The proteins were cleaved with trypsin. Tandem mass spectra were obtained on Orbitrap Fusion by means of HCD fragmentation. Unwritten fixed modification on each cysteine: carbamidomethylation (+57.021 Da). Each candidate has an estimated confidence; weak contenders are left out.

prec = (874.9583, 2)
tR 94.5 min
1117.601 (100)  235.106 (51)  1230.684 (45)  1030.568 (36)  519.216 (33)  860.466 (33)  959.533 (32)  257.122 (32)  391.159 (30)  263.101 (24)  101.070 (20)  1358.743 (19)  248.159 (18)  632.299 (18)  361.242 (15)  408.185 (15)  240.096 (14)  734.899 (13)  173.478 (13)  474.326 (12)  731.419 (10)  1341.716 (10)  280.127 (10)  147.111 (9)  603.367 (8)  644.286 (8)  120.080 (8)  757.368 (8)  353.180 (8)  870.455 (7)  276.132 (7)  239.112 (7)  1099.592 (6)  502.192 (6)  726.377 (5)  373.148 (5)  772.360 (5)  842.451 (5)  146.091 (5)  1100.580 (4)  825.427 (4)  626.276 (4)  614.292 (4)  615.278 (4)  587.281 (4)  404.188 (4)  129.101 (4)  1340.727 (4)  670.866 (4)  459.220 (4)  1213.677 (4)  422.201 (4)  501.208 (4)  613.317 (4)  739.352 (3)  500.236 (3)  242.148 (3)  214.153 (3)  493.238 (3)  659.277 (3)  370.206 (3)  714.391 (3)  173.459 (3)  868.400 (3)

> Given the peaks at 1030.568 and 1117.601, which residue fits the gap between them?
For a gap of 87.033, the match is serine (S), with residue mass 87.032.

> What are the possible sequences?
DFQQLSAVEQELLTK
Confidence: 99%
Competing matches: none

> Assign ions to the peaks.
147.11  y1
248.16  y2
361.24  y3
474.33  y4
603.37  y5
731.42  y6
860.47  y7
959.53  y8
1030.57  y9
1117.60  y10
1230.68  y11
1358.74  y12
263.10  b2
391.16  b3
519.22  b4
632.30  b5
129.10  y1-H2O
842.45  y7-H2O
1099.59  y10-H2O
1100.58  y10-NH3
1340.73  y12-H2O
1341.72  y12-NH3
670.87  y12-H2O²⁺
734.90  y13-H2O²⁺
373.15  b3-H2O
501.21  b4-H2O
502.19  b4-NH3
614.29  b5-H2O
615.28  b5-NH3
772.36  b7-H2O
235.11  a2
214.15  int. QL-CO
242.15  int. QL
257.12  int. QQ
276.13  int. FQ
370.21  int. QQL
404.19  int. FQQ
101.07  imm. Q
120.08  imm. F

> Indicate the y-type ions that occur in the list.
y1, y2, y3, y4, y5, y6, y7, y8, y9, y10, y11 and y12.

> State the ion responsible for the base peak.
m/z 1117.601 is due to y10, that is, the last 10 residues (SAVEQELLTK), charge 1+.

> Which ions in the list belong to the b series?
b2, b3, b4 and b5.

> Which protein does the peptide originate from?
Collagen alpha-3(VI) chain-like protein (ROHU_018803, A0A498NB91), residues 3304 to 3318; the same sequence is also encoded elsewhere (other genes: 1).